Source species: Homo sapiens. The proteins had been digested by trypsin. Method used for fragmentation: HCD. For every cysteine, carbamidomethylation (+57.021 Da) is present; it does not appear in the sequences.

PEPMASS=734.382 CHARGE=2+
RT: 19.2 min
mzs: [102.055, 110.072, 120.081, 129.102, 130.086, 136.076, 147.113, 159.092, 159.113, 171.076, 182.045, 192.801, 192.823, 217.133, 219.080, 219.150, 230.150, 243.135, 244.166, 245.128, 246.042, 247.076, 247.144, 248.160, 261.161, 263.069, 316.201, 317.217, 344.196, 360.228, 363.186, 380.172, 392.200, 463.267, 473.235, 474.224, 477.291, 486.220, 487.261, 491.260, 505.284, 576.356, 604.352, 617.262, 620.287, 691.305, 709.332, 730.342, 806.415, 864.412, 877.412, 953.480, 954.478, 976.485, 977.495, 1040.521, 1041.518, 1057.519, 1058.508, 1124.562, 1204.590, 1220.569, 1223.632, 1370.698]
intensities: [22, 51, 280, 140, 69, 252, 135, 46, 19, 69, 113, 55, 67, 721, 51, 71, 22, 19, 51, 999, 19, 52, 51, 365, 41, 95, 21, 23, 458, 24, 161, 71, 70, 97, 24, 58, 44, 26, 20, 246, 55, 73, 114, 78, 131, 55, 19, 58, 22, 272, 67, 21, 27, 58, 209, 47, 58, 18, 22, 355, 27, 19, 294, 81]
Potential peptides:
#1 PFVFLMIEQN(deam)TK - near certain, 99%
Cleavages seen: 9 of 11
Protein's organism: Homo sapiens
Neutral mass: 1466.749 Da
Order not fixed by the main ion series: M6-I7, E8-Q9
Peak annotations: 102.055: E immonium, 120.081: F immonium, 129.102: y1-H2O, 130.086: y1-NH3, 147.113: y1, 217.133: a2, 219.150: internal-FV-CO, 230.150: y2-H2O, 243.135: internal-IE, 245.128: b2, 247.144: internal-FV, 248.160: y2, 261.161: internal-FL, 316.201: a3, 344.196: b3, 360.228: internal-VFL, 363.186: y3, 392.200: internal-FLM, 463.267: a4, 473.235: y4-H2O, 486.220: internal-IEQN(deam), 487.261: internal-LMIE, 491.260: b4, 505.284: internal-FLMI, 576.356: a5, 604.352: b5, 620.287: y5, 864.412: y7, 977.495: y8, 1124.562: y9, 1223.632: y10, 1370.698: y11